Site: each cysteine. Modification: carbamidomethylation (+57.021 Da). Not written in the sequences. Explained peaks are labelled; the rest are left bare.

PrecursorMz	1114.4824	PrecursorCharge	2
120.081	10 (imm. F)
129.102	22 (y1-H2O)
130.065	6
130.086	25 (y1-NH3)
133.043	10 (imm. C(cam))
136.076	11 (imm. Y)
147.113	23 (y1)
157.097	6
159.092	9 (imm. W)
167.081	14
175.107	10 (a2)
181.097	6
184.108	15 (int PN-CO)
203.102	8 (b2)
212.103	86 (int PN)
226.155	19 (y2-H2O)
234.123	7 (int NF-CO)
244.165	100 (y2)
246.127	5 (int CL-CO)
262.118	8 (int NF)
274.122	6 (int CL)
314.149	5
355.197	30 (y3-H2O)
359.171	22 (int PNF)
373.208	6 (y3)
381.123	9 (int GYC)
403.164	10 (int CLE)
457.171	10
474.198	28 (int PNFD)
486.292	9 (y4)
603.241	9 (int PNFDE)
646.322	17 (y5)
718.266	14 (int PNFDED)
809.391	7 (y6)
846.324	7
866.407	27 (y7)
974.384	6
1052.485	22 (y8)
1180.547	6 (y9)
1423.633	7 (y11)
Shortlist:
- TTPNFDEDQQWGYCLEPK - secure
Modifications: only the fixed ones; Mass error: -1.1 ppm; Explained intensity: 91%; Backbone bonds with an ion: 11 of 17; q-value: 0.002; Species: Mus musculus; Precursor neutral mass: 2226.950 Da; Residues the ladder does not order: P3-E7, D8-Q9

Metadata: The sample analysed here came from Mus musculus. Experimental condition: strain: CD1; material: plasma; extract: heparin-bound fraction; health: normal pancreas. The proteins were cleaved with trypsin. The instrument used was Q Exactive.